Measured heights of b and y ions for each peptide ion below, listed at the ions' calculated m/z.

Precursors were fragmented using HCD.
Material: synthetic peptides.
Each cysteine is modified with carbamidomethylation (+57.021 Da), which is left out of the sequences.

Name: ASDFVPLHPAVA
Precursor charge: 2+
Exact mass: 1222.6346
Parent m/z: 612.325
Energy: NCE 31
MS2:
- 159.076 (rel. 120) b2+
- 189.123 (rel. 30) y2+
- 274.103 (rel. 500) b3+
- 352.708 (rel. 20) y7++
- 357.213 (rel. 210) y4+
- 421.172 (rel. 300) b4+
- 494.272 (rel. 130) y5+
- 520.240 (rel. 90) b5+
- 607.356 (rel. 20) y6+
- 704.409 (rel. 1000) y7+
- 803.477 (rel. 220) y8+
- 950.546 (rel. 70) y9+
- 1035.526 (rel. 10) b10+
- 1065.573 (rel. 60) y10+
END

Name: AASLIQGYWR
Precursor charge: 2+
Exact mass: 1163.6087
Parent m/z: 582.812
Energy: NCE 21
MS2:
- 143.081 (rel. 110) b2+
- 175.119 (rel. 60) y1+
- 230.114 (rel. 120) b3+
- 343.198 (rel. 290) b4+
- 361.198 (rel. 120) y2+
- 411.716 (rel. 100) y6++
- 456.282 (rel. 340) b5+
- 468.259 (rel. 50) y7++
- 511.775 (rel. 350) y8++
- 524.262 (rel. 80) y3+
- 547.293 (rel. 50) y9++
- 581.283 (rel. 630) y4+
- 584.340 (rel. 170) b6+
- 641.362 (rel. 30) b7+
- 709.342 (rel. 1000) y5+
- 804.425 (rel. 60) b8+
- 822.426 (rel. 640) y6+
- 935.510 (rel. 110) y7+
- 990.504 (rel. 30) b9+
- 1022.542 (rel. 210) y8+
END

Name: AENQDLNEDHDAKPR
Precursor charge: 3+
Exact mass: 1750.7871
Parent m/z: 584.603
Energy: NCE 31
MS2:
- 201.087 (rel. 880) b2+
- 272.172 (rel. 760) y2+
- 315.130 (rel. 220) b3+
- 362.198 (rel. 670) y6++
- 419.712 (rel. 270) y7++
- 471.304 (rel. 520) y4+
- 484.233 (rel. 280) y8++
- 541.255 (rel. 740) y9++
- 586.331 (rel. 430) y5+
- 597.797 (rel. 860) y10++
- 655.310 (rel. 1000) y11++
- 719.339 (rel. 250) y12++
- 723.390 (rel. 930) y6+
- 776.361 (rel. 620) y13++
- 838.417 (rel. 460) y7+
- 967.459 (rel. 320) y8+
- 1081.502 (rel. 260) y9+
END

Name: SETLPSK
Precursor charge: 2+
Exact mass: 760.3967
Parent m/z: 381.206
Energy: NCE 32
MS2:
- 147.113 (rel. 130) y1+
- 217.082 (rel. 200) b2+
- 234.145 (rel. 210) y2+
- 318.130 (rel. 30) b3+
- 331.198 (rel. 1000) y3+
- 444.282 (rel. 80) y4+
- 545.329 (rel. 130) y5+
- 674.372 (rel. 20) y6+
END

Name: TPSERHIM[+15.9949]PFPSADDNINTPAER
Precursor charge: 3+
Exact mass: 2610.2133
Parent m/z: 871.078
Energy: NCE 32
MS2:
- 175.119 (rel. 100) y1+
- 199.108 (rel. 200) b2+
- 354.675 (rel. 80) b6++
- 411.217 (rel. 70) b7++
- 472.251 (rel. 210) y4+
- 484.735 (rel. 840) b8++
- 533.261 (rel. 150) b9++
- 571.283 (rel. 70) b5+
- 573.299 (rel. 120) y5+
- 606.795 (rel. 280) b10++
- 687.342 (rel. 360) y6+
- 700.326 (rel. 400) y13++
- 708.342 (rel. 220) b6+
- 734.356 (rel. 60) b13++
- 800.426 (rel. 160) y7+
- 821.426 (rel. 210) b7+
- 822.387 (rel. 210) y15++
- 849.383 (rel. 50) b15++
- 906.404 (rel. 130) b16++
- 914.469 (rel. 230) y8+
- 968.462 (rel. 390) b8+
- 1029.496 (rel. 210) y9+
- 1144.523 (rel. 180) y10+
- 1212.583 (rel. 160) b10+
- 1215.560 (rel. 160) y11+
- 1302.592 (rel. 140) y12+
- 1399.645 (rel. 1000) y13+
- 1643.766 (rel. 60) y15+
END

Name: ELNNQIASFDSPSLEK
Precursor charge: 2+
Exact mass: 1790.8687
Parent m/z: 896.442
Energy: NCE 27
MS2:
- 147.113 (rel. 30) y1+
- 243.134 (rel. 40) b2+
- 276.155 (rel. 40) y2+
- 389.239 (rel. 20) y3+
- 471.220 (rel. 70) b4+
- 476.271 (rel. 20) y4+
- 573.324 (rel. 230) y5+
- 599.278 (rel. 160) b5+
- 660.356 (rel. 190) y6+
- 712.362 (rel. 90) b6+
- 775.383 (rel. 170) y7+
- 783.400 (rel. 30) b7+
- 870.432 (rel. 20) b8+
- 922.452 (rel. 180) y8+
- 1009.484 (rel. 500) y9+
- 1080.521 (rel. 1000) y10+
- 1193.605 (rel. 470) y11+
- 1321.663 (rel. 90) y12+
- 1435.706 (rel. 80) y13+
- 1549.749 (rel. 30) y14+
END

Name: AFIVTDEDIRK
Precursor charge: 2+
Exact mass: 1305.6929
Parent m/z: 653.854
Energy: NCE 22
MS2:
- 147.113 (rel. 70) y1+
- 219.113 (rel. 550) b2+
- 303.214 (rel. 80) y2+
- 332.197 (rel. 900) b3+
- 416.298 (rel. 290) y3+
- 431.265 (rel. 350) b4+
- 438.725 (rel. 60) y7++
- 488.259 (rel. 450) y8++
- 531.325 (rel. 100) y4+
- 532.313 (rel. 120) b5+
- 544.801 (rel. 910) y9++
- 580.801 (rel. 50) b10++
- 618.335 (rel. 180) y10++
- 647.340 (rel. 180) b6+
- 660.367 (rel. 410) y5+
- 775.394 (rel. 310) y6+
- 776.383 (rel. 100) b7+
- 876.442 (rel. 1000) y7+
- 891.409 (rel. 110) b8+
- 975.511 (rel. 700) y8+
- 1004.494 (rel. 10) b9+
- 1088.595 (rel. 190) y9+
- 1160.595 (rel. 80) b10+
END

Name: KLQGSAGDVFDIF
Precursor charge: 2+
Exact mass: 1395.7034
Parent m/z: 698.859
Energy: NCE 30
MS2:
- 166.086 (rel. 150) y1+
- 242.186 (rel. 30) b2+
- 279.170 (rel. 150) y2+
- 321.682 (rel. 10) b7++
- 370.245 (rel. 70) b3+
- 379.196 (rel. 60) b8++
- 428.730 (rel. 80) b9++
- 514.298 (rel. 40) b5+
- 559.777 (rel. 70) b11++
- 585.336 (rel. 60) b6+
- 642.357 (rel. 40) b7+
- 757.384 (rel. 340) b8+
- 856.452 (rel. 500) b9+
- 1003.521 (rel. 100) b10+
- 1118.548 (rel. 1000) b11+
- 1231.632 (rel. 50) b12+
END